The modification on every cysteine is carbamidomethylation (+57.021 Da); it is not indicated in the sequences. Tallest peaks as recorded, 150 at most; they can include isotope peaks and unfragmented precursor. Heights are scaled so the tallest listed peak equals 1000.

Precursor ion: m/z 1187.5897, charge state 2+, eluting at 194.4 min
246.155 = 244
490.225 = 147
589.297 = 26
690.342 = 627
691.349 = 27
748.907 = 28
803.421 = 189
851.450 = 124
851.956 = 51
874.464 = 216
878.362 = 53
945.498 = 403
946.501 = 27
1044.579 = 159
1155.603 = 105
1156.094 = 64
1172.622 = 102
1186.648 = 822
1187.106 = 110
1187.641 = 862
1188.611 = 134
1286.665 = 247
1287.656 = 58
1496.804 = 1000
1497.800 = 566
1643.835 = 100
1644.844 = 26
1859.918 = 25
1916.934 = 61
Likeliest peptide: VTAWGSEM(+15.99)PLNQVAAITVEDAR
Confidence: firm
Calculated monoisotopic mass: 2373.1635 Da
Backbone bonds with an ion: 14 of 21
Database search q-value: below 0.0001
Protein match: Ribosome-recycling factor (frr, Q88MH7)
Observed mass: 2373.165 Da
Order not shown by the fragments: V1-W4, S6-E7, P9-L10, E19-D20, A21-R22
Fragment assignments: 246.16: y(2); 490.23: y(4); 589.30: y(5); 690.34: y(6); 691.35: y(6) iso1; 748.91: y(14) 2+; 803.42: y(7); 874.46: y(8); 878.36: b(8); 945.50: y(9); 946.50: y(9) iso1; 1044.58: y(10); 1155.60: y(11)-NH3; 1172.62: y(11); 1286.67: y(12); 1496.80: y(14); 1497.80: y(14) iso1; 1643.84: y(15); 1644.84: y(15) iso1; 1859.92: y(17); 1916.93: y(18)

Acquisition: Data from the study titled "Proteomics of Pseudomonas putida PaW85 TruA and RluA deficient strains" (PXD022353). Organism: Pseudomonas putida KT2440. Experimental condition: strain: PaW85 (KT2440 isogenic); material: whole cells; genotype: truA deletion; medium: M9 glucose + casamino acids; time: mid-log phase. The protease used was trypsin. Instrument = LTQ Orbitrap XL.